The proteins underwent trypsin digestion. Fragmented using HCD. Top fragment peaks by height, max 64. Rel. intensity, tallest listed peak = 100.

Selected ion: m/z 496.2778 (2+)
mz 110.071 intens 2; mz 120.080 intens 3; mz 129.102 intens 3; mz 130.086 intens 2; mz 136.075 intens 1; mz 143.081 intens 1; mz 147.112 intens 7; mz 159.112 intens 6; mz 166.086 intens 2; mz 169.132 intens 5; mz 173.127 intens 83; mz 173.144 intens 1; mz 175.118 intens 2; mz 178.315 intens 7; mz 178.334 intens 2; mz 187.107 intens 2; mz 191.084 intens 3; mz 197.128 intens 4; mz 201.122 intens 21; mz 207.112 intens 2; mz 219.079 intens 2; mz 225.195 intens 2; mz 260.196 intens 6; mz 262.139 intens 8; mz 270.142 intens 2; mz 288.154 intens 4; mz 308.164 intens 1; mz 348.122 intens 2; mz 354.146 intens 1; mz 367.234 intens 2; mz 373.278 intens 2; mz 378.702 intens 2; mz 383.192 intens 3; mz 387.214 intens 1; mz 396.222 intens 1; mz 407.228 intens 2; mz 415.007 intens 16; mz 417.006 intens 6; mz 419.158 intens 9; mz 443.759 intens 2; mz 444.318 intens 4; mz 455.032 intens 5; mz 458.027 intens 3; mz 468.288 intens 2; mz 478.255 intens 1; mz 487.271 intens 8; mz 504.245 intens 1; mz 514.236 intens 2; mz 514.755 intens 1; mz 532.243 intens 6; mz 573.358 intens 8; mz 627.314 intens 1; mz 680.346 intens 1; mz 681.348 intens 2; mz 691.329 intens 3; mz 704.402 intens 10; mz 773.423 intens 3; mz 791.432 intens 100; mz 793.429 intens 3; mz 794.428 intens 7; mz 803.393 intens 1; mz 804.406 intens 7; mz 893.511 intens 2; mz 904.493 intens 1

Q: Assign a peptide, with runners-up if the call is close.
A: SLSMEAILK
Posterior probability: 0.99

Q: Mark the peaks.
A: y1 147.11 | y2 260.20 | y3 373.28 | y4 444.32 | y5 573.36 | y6 704.40 | y7 791.43 | y7++ 396.22 | b2 201.12 | b3 288.15 | y1-H2O 129.10 | y1-NH3 130.09 | y7-H2O 773.42 | y7-H2O++ 387.21 | y8-H2O++ 443.76 | b3-H2O 270.14 | a2 173.13 | precursor-H2O++ 487.27 | int SM-CO 191.08 | int SM 219.08 | int SME 348.12 | int SMEA 419.16

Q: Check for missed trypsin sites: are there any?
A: Missed cleavages: none.

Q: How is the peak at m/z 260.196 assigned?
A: Identity of m/z 260.196: y2 - the last 2 residues (LK), charge 1+.

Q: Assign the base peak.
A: Peak m/z 791.432 -> y7: the last 7 residues (SMEAILK), charge 1+.

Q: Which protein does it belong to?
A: Citrate synthase (FGENESH: predicted gene_15.240, A0A0K3CQ20, Rhodotorula toruloides), residues 209 to 217 (not unique: other genes encoding it, 4).